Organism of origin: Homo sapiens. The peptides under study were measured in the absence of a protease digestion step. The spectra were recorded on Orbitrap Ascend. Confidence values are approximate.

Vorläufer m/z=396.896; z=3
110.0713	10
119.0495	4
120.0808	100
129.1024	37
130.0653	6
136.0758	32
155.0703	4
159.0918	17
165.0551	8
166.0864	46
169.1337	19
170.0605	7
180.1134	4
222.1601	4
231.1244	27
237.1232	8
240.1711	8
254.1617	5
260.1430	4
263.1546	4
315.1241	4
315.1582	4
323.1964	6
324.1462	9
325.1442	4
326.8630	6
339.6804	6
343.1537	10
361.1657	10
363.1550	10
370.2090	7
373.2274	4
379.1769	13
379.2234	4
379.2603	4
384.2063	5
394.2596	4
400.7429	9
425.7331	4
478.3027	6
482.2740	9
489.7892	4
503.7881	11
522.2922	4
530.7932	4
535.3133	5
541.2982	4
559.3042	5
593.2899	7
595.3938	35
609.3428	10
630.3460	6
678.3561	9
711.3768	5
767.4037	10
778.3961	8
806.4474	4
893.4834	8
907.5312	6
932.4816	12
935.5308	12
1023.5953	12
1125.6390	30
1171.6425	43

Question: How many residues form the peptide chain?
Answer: It contains 9 residues.

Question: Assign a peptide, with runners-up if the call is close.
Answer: KKHWMKLAF, 0.99

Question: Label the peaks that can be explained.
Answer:
110.0713	Imm-H
120.0808	Imm-F
129.1024	b2 2+
159.0918	Imm-W
166.0864	y1
237.1232	y2
240.1711	b2-NH3
260.1430	int MK
324.1462	int HW
373.2274	int MKL
394.2596	b3
478.3027	y4
503.7881	b8-NH3 2+
530.7932	y8 2+
559.3042	int WMKL
609.3428	y5
711.3768	b5
778.3961	y6-NH3
932.4816	y7
935.5308	b7-NH3
1023.5953	b8